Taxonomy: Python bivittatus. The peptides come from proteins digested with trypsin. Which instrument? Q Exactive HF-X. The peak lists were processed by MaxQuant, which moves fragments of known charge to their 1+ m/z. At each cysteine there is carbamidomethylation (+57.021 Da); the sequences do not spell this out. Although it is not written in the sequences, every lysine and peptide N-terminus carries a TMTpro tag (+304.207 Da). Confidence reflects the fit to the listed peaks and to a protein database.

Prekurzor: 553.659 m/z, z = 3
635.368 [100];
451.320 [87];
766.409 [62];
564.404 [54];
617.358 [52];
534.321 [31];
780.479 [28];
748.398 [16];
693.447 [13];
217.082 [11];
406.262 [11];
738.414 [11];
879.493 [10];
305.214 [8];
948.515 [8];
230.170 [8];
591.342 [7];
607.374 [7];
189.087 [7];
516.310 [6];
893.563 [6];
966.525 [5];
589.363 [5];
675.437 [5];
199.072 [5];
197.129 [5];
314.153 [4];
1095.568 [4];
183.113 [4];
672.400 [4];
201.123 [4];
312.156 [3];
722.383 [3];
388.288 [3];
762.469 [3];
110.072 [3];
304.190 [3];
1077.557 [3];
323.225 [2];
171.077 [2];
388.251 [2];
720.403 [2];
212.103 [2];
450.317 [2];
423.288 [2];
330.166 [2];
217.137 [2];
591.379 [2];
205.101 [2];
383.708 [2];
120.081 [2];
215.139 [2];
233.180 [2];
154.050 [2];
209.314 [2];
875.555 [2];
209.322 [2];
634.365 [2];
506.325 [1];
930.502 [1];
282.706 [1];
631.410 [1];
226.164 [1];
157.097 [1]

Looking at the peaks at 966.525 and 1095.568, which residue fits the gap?
Delta = 129.043; match: glutamate (E) (residue mass 129.043).

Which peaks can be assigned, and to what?
y1 +K (451.320), y1(2+) (226.164), y2 +L (564.404), y2(2+) (282.706), y3 +E (693.447), y4 +S (780.479), y5 +L (893.563), b1 +T (406.262), b2 +Q (534.321), b3 +T (635.368), b4 +M (766.409), b5 +L (879.493), b6 +S (966.525), b7 +E (1095.568), y3-H2O (675.437), y4-H2O (762.469), y5-H2O (875.555), b2-H2O (516.310), b3-H2O (617.358), b4-H2O (748.398), b6-H2O (948.515), b7-H2O (1077.557), a2 (506.325), a3 (607.374), a4 (738.414), int. LS-H2O (183.113), int. SE-CO (189.087), int. SE-H2O (199.072), int. LS (201.123), int. SE (217.082), int. LSE-H2O (312.156), int. LSE (330.166), whole tag (305.214)

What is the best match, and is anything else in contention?
1. TQTMLSELK: high

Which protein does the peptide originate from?
Sarcolemmal membrane-associated protein (SLMAP, A0A9F2QB94), residues 775 to 783.

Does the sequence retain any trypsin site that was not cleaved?
None present.

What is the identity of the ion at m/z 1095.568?
You are looking at b7 at m/z 1095.568, which corresponds to the first 7 residues (TQTMLSE), charge 1+.